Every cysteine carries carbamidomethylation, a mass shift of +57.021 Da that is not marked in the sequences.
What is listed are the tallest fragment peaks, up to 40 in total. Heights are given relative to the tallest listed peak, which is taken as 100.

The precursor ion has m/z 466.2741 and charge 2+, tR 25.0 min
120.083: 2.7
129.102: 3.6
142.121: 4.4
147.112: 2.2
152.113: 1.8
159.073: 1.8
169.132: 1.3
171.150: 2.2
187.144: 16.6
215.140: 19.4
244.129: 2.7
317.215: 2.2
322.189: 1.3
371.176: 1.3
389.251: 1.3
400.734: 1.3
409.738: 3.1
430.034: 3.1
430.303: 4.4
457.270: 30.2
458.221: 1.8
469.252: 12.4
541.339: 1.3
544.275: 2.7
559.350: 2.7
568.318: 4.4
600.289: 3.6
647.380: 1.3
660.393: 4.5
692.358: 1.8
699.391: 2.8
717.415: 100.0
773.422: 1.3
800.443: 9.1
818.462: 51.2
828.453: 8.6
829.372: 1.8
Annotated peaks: 147.11 y1 +K, 317.22 y3 +GI, 430.30 y4 +L, 559.35 y5 +E, 660.39 y6 +T, 717.42 y7 +G, 818.46 y8 +T, 409.74 y8++, 215.14 b2 +LT, 129.10 y1-H2O, 541.34 y5-H2O, 322.19 y6-NH3++, 800.44 y8-H2O, 400.73 y8-H2O++, 187.14 a2, 457.27 p-H2O++
Peptide: LTGTELGIK
Match probability: 99%
Modified residues: none | Formula: C41H74N10O14 | Error: -5.3 ppm | Explained intensity: 80% | Backbone bonds with an ion: 7 of 8 | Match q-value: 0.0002 | From protein: ATP citrate synthase (CEY00_Acc08173, A0A2R6REA0) | Neutral mass: 930.534 Da | Residues whose order the peaks leave open: G7-I8

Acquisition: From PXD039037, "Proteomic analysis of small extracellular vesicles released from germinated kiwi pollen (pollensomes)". Sample origin: Actinidia chinensis. Extracellular vesicles (pollensomes) were isolated from the medium of kiwi pollen germinated in vitro and profiled by proteomics. The aim was to characterise the vesicle proteome and its markers such as ALIX homolog. The sample: material: extracellular vesicles from pollen; treatment: germinated pollen; medium: germination medium (10% sucrose, boric acid, calcium nitrate). The peptides come from proteins digested with trypsin. MS/MS acquired on TripleTOF 6600.